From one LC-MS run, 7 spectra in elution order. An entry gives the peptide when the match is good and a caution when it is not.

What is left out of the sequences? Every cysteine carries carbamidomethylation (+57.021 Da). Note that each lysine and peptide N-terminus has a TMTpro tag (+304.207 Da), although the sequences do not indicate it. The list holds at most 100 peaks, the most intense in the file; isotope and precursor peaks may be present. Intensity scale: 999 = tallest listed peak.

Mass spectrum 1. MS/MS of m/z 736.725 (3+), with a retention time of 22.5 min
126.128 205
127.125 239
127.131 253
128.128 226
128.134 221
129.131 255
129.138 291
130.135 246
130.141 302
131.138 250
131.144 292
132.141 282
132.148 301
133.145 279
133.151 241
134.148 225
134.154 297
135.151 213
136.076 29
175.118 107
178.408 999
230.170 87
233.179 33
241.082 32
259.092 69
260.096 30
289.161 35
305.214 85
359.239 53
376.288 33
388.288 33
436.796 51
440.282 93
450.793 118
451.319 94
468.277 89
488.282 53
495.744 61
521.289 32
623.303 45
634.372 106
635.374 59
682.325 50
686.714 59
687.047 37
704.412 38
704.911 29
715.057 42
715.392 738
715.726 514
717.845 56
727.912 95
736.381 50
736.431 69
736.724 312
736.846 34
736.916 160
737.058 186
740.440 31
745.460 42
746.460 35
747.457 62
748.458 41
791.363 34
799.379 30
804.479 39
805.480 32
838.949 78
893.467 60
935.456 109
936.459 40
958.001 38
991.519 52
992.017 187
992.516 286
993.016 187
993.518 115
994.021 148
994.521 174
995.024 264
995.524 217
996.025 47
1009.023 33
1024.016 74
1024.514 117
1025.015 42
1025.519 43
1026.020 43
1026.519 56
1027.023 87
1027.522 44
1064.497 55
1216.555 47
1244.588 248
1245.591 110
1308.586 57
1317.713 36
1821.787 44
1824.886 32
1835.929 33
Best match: YKPM[Oxidation]EGNFEEIAR 85%
Theoretical neutral mass: 2207.1542 Da
Intensity explained: 58%
Bonds covered: 7 of 12
Organism: Homo sapiens
Peaks accounted for:
175.118 → y1
359.239 → y3
488.282 → y4
935.456 → y8
1064.497 → y9
1308.586 → y11
468.277 → b1
450.793 → b2^2+
1244.588 → y11-CH4SO
440.282 → a1
715.392 → p-CH4SO^3+
736.724 → p^3+
136.076 → Imm-Y
305.214 → whole tag
126.128 → reporter ion
127.125 → reporter ion
127.131 → reporter ion
128.128 → reporter ion
128.134 → reporter ion
129.131 → reporter ion
129.138 → reporter ion
130.135 → reporter ion
130.141 → reporter ion
131.138 → reporter ion
131.144 → reporter ion
132.141 → reporter ion
132.148 → reporter ion
133.145 → reporter ion
133.151 → reporter ion
134.148 → reporter ion
134.154 → reporter ion
135.151 → reporter ion
715.726 → p-CH4SO^3+ isotope
737.058 → p^3+ isotope
936.459 → y8 isotope
1245.591 → y11-CH4SO isotope

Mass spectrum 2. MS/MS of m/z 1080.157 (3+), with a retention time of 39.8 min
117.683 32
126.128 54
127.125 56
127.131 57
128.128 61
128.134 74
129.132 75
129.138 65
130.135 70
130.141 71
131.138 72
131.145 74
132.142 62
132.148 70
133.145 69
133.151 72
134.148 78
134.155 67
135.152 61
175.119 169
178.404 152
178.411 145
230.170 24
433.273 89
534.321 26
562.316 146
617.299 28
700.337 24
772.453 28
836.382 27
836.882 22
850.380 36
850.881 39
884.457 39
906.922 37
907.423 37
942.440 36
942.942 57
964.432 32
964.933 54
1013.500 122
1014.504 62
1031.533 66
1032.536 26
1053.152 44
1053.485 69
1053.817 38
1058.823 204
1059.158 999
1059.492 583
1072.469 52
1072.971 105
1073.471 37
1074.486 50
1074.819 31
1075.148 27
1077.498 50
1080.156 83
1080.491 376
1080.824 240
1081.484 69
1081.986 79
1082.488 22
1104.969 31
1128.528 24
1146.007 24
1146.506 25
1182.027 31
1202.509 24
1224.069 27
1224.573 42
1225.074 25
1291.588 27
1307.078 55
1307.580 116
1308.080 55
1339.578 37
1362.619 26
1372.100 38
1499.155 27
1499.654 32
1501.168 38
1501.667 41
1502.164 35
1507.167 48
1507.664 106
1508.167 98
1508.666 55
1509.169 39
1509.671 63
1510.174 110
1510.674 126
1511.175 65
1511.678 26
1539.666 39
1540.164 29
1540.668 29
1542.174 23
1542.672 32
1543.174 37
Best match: unidentified

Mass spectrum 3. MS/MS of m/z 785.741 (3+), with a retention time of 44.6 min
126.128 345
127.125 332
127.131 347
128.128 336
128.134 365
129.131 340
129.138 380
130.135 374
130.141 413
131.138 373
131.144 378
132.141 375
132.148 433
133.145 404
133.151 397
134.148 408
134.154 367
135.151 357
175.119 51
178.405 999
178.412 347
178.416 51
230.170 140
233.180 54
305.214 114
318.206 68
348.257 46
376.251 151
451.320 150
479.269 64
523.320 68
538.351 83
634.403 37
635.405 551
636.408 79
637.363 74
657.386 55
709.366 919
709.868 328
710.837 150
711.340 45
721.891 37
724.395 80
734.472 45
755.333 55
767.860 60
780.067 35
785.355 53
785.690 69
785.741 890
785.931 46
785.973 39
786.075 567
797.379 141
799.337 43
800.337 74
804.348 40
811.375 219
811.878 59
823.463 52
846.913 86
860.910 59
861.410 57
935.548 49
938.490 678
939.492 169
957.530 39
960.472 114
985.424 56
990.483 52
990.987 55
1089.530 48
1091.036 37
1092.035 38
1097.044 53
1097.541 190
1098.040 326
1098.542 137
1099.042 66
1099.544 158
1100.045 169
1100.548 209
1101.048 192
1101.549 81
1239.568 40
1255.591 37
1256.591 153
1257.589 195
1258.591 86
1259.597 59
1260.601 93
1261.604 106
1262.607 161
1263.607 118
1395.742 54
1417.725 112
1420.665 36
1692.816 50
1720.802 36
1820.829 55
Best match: AFNSVDPTFDNSVPSK with a sodium ion in place of a proton (+21.982 Da); the site is not settled 90%
Organism: Homo sapiens
Peaks accounted for:
451.320 → y1
538.351 → y2
635.405 → y3
318.206 → y3^2+
734.472 → y4
935.548 → y6
1417.725 → y10
709.366 → y10^2+
990.483 → y15^2+
376.251 → b1
523.320 → b2
637.363 → b3
724.395 → b4
823.463 → b5
938.490 → b6
1420.665 → b10
1720.802 → b13
348.257 → a1
1692.816 → a13
780.067 → p-NH3^3+
785.741 → p^3+
305.214 → whole tag
126.128 → reporter ion
127.125 → reporter ion
127.131 → reporter ion
128.128 → reporter ion
128.134 → reporter ion
129.131 → reporter ion
129.138 → reporter ion
130.135 → reporter ion
130.141 → reporter ion
131.138 → reporter ion
131.144 → reporter ion
132.141 → reporter ion
132.148 → reporter ion
133.145 → reporter ion
133.151 → reporter ion
134.148 → reporter ion
134.154 → reporter ion
135.151 → reporter ion
636.408 → y3 isotope
709.868 → y10^2+ isotope
786.075 → p^3+ isotope
939.492 → b6 isotope
990.987 → y15^2+ isotope

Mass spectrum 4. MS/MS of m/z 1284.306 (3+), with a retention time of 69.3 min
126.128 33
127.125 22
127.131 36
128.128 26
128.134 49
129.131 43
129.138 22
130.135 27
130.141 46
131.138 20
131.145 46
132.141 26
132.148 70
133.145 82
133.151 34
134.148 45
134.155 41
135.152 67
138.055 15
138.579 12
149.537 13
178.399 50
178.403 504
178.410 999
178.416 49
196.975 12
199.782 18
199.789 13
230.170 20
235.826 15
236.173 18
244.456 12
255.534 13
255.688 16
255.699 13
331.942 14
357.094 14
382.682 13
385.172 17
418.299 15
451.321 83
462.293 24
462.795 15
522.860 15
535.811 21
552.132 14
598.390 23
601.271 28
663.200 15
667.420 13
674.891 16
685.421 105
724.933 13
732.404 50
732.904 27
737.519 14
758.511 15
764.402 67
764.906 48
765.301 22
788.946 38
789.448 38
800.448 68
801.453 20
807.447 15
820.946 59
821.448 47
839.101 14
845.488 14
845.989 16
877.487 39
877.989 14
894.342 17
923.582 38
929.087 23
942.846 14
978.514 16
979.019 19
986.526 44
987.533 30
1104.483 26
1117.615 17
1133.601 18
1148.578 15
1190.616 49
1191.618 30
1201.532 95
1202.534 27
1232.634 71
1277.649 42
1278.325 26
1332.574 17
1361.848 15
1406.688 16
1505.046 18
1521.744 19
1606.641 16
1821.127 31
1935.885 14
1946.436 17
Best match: KADM[Oxidation]VNEDLLSDGTSENESGFWDSFK via the M+1 peak 98%
Theoretical neutral mass: 3848.8873 Da
Intensity explained: 38%
Bonds covered: 16 of 25
Organism: Homo sapiens
Peaks accounted for:
451.321 → y1
598.390 → y2
685.421 → y3
800.448 → y4
986.526 → y5
1133.601 → y6
1190.616 → y7
1277.649 → y8
1406.688 → y9
737.519 → b1
923.582 → b3
462.293 → b3^2+
535.811 → b4^2+
764.402 → b8^2+
820.946 → b9^2+
877.487 → b10^2+
978.514 → b12^2+
126.128 → reporter ion
127.125 → reporter ion
127.131 → reporter ion
128.128 → reporter ion
128.134 → reporter ion
129.131 → reporter ion
129.138 → reporter ion
130.135 → reporter ion
130.141 → reporter ion
131.138 → reporter ion
131.145 → reporter ion
132.141 → reporter ion
132.148 → reporter ion
133.145 → reporter ion
133.151 → reporter ion
134.148 → reporter ion
134.155 → reporter ion
135.152 → reporter ion
462.795 → b3^2+ isotope
764.906 → b8^2+ isotope
801.453 → y4 isotope
821.448 → b9^2+ isotope
877.989 → b10^2+ isotope
979.019 → b12^2+ isotope
987.533 → y5 isotope
1191.618 → y7 isotope

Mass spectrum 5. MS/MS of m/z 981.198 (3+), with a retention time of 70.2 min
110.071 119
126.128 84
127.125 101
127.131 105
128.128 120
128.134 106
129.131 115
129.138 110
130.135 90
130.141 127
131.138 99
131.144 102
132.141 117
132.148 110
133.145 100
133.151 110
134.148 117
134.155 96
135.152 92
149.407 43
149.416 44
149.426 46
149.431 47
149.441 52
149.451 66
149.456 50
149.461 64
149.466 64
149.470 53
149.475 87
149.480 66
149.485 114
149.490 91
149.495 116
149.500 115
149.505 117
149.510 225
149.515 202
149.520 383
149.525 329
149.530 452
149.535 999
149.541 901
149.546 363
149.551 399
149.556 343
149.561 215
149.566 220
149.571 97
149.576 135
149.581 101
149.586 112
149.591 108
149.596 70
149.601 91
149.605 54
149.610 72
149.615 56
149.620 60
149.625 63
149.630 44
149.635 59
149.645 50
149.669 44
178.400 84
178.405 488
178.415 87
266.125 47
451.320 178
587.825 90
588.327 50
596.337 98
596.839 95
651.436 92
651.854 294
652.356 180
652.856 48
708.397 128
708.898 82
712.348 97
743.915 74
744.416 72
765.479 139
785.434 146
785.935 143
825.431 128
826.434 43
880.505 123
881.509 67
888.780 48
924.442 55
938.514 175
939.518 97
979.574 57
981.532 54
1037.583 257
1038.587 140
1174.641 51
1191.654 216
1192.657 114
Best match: EYDLIVHQLATYPDVN[Deamidated]NSIK 98%
Theoretical neutral mass: 2940.5730 Da
Intensity explained: 38%
Bonds covered: 14 of 19
Organism: Homo sapiens
Peaks accounted for:
451.320 → y1
651.436 → y3
765.479 → y4
880.505 → y5
979.574 → y6
1191.654 → y8
712.348 → b3
825.431 → b4
938.514 → b5
1037.583 → b6
1174.641 → b7
587.825 → b7^2+
651.854 → b8^2+
708.397 → b9^2+
743.915 → b10^2+
785.434 → b11-H2O^2+
110.071 → Imm-H
126.128 → reporter ion
127.125 → reporter ion
127.131 → reporter ion
128.128 → reporter ion
128.134 → reporter ion
129.131 → reporter ion
129.138 → reporter ion
130.135 → reporter ion
130.141 → reporter ion
131.138 → reporter ion
131.144 → reporter ion
132.141 → reporter ion
132.148 → reporter ion
133.145 → reporter ion
133.151 → reporter ion
134.148 → reporter ion
134.155 → reporter ion
135.152 → reporter ion
588.327 → b7^2+ isotope
652.356 → b8^2+ isotope
652.856 → b8^2+ 2nd isotope
708.898 → b9^2+ isotope
744.416 → b10^2+ isotope
785.935 → b11-H2O^2+ isotope
826.434 → b4 isotope
881.509 → y5 isotope
939.518 → b5 isotope
1038.587 → b6 isotope
1192.657 → y8 isotope

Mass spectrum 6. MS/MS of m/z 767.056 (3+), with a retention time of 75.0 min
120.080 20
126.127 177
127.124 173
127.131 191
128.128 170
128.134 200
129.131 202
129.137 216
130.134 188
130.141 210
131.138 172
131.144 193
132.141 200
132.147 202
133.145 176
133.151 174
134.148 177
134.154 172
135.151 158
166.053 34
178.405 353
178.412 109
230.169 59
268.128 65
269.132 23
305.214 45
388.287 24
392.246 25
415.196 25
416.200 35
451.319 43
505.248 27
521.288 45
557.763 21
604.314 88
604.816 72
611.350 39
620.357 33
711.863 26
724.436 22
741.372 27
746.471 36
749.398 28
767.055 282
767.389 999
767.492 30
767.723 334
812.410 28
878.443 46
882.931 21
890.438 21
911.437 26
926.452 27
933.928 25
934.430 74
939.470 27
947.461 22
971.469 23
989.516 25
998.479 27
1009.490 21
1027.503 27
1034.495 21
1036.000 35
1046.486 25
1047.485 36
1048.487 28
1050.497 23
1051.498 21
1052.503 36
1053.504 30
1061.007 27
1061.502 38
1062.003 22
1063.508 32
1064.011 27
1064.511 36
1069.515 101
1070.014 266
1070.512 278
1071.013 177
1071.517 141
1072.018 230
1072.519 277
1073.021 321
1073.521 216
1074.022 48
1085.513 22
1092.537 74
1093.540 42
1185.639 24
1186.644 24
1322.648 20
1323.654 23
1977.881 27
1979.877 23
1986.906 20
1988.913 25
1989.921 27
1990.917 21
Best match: no confident match

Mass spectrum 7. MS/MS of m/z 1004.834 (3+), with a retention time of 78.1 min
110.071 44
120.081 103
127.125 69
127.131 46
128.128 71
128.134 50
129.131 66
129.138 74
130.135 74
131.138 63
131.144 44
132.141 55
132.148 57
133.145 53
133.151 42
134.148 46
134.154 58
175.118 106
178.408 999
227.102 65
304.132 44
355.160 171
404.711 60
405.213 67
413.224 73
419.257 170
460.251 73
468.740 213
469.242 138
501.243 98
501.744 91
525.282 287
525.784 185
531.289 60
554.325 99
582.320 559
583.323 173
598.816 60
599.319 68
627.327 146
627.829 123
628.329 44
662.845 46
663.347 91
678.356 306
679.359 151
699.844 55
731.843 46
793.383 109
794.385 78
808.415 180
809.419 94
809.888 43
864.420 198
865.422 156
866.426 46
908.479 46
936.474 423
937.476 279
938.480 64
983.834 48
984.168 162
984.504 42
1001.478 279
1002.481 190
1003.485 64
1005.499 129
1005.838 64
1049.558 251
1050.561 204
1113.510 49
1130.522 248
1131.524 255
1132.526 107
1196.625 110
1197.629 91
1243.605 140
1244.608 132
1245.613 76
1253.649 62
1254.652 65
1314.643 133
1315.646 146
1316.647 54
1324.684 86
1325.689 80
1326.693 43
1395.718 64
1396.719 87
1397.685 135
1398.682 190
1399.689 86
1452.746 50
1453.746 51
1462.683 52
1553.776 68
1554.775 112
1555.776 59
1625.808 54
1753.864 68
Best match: NYPEQLFGAAGVM[Oxidation]AIEHADFAGVER 99%
Theoretical neutral mass: 3011.4772 Da
Intensity explained: 72%
Bonds covered: 20 of 24
Organism: Homo sapiens
Peaks accounted for:
175.118 → y1
460.251 → y4
531.289 → y5
678.356 → y6
793.383 → y7
864.420 → y8
1001.478 → y9
501.243 → y9^2+
1130.522 → y10
1243.605 → y11
1314.643 → y12
419.257 → b1
582.320 → b2
808.415 → b4
936.474 → b5
1049.558 → b6
1196.625 → b7
1253.649 → b8
1324.684 → b9
1395.718 → b10
1452.746 → b11
1397.685 → y13-CH4SO
1553.776 → y15-CH4SO
554.325 → a2
908.479 → a5
227.102 → internal PE
304.132 → internal GVM[Oxidation]
355.160 → internal PEQ
110.071 → Imm-H
120.081 → Imm-F
127.125 → reporter ion
127.131 → reporter ion
128.128 → reporter ion
128.134 → reporter ion
129.131 → reporter ion
129.138 → reporter ion
130.135 → reporter ion
131.138 → reporter ion
131.144 → reporter ion
132.141 → reporter ion
132.148 → reporter ion
133.145 → reporter ion
133.151 → reporter ion
134.148 → reporter ion
134.154 → reporter ion
501.744 → y9^2+ isotope
583.323 → b2 isotope
679.359 → y6 isotope
794.385 → y7 isotope
809.419 → b4 isotope
865.422 → y8 isotope
866.426 → y8 2nd isotope
937.476 → b5 isotope
938.480 → b5 2nd isotope
1002.481 → y9 isotope
1003.485 → y9 2nd isotope
1050.561 → b6 isotope
1131.524 → y10 isotope
1132.526 → y10 2nd isotope
1197.629 → b7 isotope
1244.608 → y11 isotope
1245.613 → y11 2nd isotope
1254.652 → b8 isotope
1315.646 → y12 isotope
1316.647 → y12 2nd isotope
1325.689 → b9 isotope
1326.693 → b9 2nd isotope
1396.719 → b10 isotope
1398.682 → y13-CH4SO isotope
1399.689 → y13-CH4SO 2nd isotope
1453.746 → b11 isotope
1554.775 → y15-CH4SO isotope
1555.776 → y15-CH4SO 2nd isotope

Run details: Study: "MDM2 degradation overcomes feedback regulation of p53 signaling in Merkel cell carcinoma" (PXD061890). The sample was sourced from Homo sapiens. Proteolysis was carried out with trypsin. Precursors were fragmented using HCD; instrument: Orbitrap Fusion Lumos.